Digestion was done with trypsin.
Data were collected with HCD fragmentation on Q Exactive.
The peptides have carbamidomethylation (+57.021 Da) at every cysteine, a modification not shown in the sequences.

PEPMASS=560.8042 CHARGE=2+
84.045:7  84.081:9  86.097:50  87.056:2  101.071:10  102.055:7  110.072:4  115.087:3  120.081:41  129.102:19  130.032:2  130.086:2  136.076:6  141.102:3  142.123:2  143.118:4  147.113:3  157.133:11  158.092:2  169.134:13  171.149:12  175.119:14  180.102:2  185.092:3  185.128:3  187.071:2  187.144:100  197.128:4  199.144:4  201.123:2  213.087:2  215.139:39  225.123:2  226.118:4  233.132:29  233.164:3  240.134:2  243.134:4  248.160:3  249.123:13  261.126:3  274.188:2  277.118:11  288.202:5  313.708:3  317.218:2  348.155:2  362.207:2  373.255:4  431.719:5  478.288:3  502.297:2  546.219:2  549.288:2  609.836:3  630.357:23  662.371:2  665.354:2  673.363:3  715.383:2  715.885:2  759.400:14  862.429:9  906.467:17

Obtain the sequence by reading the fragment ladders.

Precursor at m/z 560.8042 and 2+, hence neutral mass 1119.594 Da.

Starting from water plus a proton (19.018), the y series reads from the C-terminus:
y1 175.119: +156.101 = R
y2 274.188: +99.069 = V
y3 373.255: +99.067 = V
y4 502.297: +129.042 = E
y? 630.357: +128.060 = a gap, perhaps Q, or A + G
y? 759.400: +129.043 = E
y? 906.467: +147.067 = F
From the end of the y ladder to the whole peptide (MH+): 214.13 = a gap, perhaps L/I + T

Starting from a proton (1.007), the b series reads from the N-terminus:
b2 215.139: +214.132 = a gap, perhaps L/I + T
b3 362.207: +147.068 = F

Together the steps give {214.132}FE{128.060}EVVR, with each open stretch written as its mass.

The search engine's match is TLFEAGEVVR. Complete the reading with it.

214.132: TL, 214.132 by calculation
128.060: AG, 128.059 by calculation
Peptide mass: 1119.592 Da (calculated).

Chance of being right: 99%
Explained peaks: imm E-H2O at 84.045, imm L/I at 86.097, imm E at 102.055, imm F at 120.081, y1-NH3+ at 158.092, internal VV-CO at 171.149, y1+ at 175.119, internal GE at 187.071, a2+ at 187.144, b2-H2O+ at 197.128, internal VV at 199.144, b2+ at 215.139, internal FE-CO at 249.123, y2+ at 274.188, internal FE at 277.118, internal FEA at 348.155, b3+ at 362.207, y3+ at 373.255, y4+ at 502.297, y6+ at 630.357, y7+ at 759.400, y8+ at 906.467